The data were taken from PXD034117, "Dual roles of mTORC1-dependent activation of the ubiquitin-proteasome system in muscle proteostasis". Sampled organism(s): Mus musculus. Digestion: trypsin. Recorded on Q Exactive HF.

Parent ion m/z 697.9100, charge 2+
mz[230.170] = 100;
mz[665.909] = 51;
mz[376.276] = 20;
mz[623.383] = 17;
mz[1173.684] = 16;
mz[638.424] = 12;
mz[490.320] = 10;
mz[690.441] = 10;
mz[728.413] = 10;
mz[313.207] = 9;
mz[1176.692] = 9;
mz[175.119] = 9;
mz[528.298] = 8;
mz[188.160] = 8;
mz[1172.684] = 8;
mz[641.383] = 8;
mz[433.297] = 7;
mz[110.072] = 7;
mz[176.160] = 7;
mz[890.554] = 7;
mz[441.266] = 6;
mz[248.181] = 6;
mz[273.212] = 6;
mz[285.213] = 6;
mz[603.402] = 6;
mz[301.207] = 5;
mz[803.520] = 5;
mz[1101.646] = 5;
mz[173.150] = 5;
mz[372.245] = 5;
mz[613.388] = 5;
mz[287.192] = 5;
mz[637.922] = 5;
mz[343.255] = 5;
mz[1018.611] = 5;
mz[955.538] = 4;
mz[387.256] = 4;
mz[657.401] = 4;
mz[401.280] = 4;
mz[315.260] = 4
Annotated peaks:
y1 +K[TMT6plex] 376.276
y2 +N 490.320
y3 +L 603.402
y4 +S 690.441
y5 +L 803.520
y6 +S 890.554
y7 +Q 1018.611
b2-CH4SO 441.266
b3-CH4SO 528.298
b4-CH4SO 641.383
b5-CH4SO 728.413
b7-CH4SO 955.538
precursor-CH4SO²⁺ 665.909
intact tag 230.170
Likeliest peptide: [TMT6plex]-M[Oxidation]QSLSLNK[TMT6plex]
Chance of being right: 0.90
Precursor error: +3.6 ppm | Intensity explained: 58% | Bond coverage: 7 of 7 | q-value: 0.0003 | From protein: 28 kDa heat- and acid-stable phosphoprotein (Pdap1, Q3UHX2) | Taxon: Mus musculus